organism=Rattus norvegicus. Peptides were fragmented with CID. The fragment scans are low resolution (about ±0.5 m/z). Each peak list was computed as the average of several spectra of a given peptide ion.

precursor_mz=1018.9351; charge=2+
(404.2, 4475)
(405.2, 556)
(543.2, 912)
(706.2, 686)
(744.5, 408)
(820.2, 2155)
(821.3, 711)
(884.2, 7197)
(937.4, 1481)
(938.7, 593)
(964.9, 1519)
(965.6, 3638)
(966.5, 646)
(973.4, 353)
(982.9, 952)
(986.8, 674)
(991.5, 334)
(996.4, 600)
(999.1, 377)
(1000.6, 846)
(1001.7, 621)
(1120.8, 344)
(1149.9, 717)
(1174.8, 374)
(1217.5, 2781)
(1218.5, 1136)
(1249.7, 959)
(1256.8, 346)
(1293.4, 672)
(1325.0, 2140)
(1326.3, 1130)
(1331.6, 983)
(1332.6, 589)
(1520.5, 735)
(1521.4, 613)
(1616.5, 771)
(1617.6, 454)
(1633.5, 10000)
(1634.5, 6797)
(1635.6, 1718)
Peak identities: y3+ +PC[+57.0215]K (404.2), y6+ +NLI (744.5), y8+ +ND (973.4), y10+ +PF (1217.5), y11+ +N (1331.6), b4+ (543.2), b5+ +Y (706.2), b6+ +N (820.2), b10+ (1293.4), b12+ +NL (1520.5), b13+ +I (1633.5), b13-NH3+ (1616.5), y3+ iso1 (405.2), b6+ iso1 (821.3), y10+ iso1 (1218.5), y11+ iso1 (1332.6), b12+ iso1 (1521.4), b13-NH3+ iso1 (1617.6), b13+ iso1 (1634.5)
Candidate peptides:
  C[+39.9949]HFDYNPFNDNLIPC[+57.0215]K	0.99
Calculated mass: 2035.8557 Da; Share of listed intensity explained: 57%; Order not shown by the fragments: C1-D4, P7-F8, N9-D10, N11-L12, P14-K16